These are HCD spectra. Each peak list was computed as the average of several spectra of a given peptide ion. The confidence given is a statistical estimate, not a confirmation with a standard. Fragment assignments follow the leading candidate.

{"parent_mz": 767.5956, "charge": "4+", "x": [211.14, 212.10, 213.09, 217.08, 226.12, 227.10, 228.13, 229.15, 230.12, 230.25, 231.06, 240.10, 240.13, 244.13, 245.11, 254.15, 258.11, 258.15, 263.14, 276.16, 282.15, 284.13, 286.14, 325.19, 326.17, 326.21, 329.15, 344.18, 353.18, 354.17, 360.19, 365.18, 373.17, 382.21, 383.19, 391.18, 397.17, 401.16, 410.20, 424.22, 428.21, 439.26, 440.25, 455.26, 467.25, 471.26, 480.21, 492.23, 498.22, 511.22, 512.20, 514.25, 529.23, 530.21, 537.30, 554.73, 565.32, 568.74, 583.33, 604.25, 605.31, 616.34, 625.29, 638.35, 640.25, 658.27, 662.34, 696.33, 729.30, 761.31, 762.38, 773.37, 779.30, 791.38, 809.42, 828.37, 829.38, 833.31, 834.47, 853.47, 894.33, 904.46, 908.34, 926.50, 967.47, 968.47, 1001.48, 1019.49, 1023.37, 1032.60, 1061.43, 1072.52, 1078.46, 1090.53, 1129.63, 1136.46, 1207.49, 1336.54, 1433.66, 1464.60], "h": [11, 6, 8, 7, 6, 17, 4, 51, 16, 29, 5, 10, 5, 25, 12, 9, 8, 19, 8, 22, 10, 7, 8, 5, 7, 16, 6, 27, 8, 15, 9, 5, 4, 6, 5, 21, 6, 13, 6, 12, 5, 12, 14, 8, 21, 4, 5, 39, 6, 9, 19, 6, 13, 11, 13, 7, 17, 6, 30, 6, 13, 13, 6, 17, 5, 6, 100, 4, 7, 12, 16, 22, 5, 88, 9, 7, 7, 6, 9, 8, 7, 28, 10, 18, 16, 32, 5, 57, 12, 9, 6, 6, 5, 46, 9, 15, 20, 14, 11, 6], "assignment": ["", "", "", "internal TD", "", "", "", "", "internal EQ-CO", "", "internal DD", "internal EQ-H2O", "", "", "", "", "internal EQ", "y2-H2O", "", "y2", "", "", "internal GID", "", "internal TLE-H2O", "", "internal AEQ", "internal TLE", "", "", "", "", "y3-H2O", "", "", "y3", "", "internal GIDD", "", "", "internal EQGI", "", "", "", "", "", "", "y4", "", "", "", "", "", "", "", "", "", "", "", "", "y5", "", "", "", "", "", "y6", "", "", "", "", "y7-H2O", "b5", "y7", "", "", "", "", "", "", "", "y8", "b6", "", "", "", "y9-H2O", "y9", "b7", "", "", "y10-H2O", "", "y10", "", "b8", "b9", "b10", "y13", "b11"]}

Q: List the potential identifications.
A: GVC[+305.0682]TLEDLAEQGIDDLADIEGLTDEK - secure

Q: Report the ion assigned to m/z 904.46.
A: For m/z 904.46, the assignment is y8: the last 8 residues (IEGLTDEK), charge 1+.